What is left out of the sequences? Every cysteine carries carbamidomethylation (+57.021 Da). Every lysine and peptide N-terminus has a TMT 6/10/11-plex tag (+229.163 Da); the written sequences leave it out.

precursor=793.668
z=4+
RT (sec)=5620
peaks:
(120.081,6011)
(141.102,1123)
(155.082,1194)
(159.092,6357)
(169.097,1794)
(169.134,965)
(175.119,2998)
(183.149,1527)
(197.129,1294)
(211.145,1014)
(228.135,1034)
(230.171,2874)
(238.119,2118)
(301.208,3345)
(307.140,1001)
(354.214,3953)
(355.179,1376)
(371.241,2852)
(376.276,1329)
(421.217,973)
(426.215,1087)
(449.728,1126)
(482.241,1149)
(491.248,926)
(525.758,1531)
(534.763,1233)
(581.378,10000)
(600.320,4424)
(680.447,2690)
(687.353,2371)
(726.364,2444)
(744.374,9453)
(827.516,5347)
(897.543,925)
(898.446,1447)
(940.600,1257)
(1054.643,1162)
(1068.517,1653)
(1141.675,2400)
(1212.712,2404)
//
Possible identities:
  APSDSGPGTSFLGSDPAWASNLFVPLPVR | secure
Chemical formula: C142[13C]4H220N35[15N]O43
Calculated mass: 3170.6240 Da
Cleavages seen: 14 of 28
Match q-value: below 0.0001
Protein match: Phytanoyl-CoA dioxygenase domain-containing protein 1 (Phyhd1, Q9DB26)
Position in protein: 205-233
Protein's organism: Mus musculus
Order taken from the database: P2-D4, P7-G8, T9-W18, P25-L26, P27-V28
Ions assigned:
ion	m/z
y1	175.119
y3	371.241
y5	581.378
y6	680.447
y7	827.516
y8	940.600
y9	1054.643
y10	1141.675
y11	1212.712
b1	301.208
b4	600.320
b5	687.353
b6	744.374
b8	898.446
y3-17	354.214
b6-18	726.364
b10-18	1068.517
internal PA-28	141.102
internal GP	155.082
internal PA	169.097
internal VP-28	169.134
internal PL-28	183.149
internal VP	197.129
internal PL	211.145
internal NL	228.135
internal PAW	355.179
internal PAWA	426.215
immonium F	120.081
immonium W	159.092
whole tag	230.171

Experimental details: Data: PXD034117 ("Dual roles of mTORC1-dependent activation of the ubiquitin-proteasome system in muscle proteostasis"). The sample was obtained from Mus musculus. Conditions of this sample: material: skeletal muscle. Cleaved with trypsin. Data were collected on Q Exactive HF.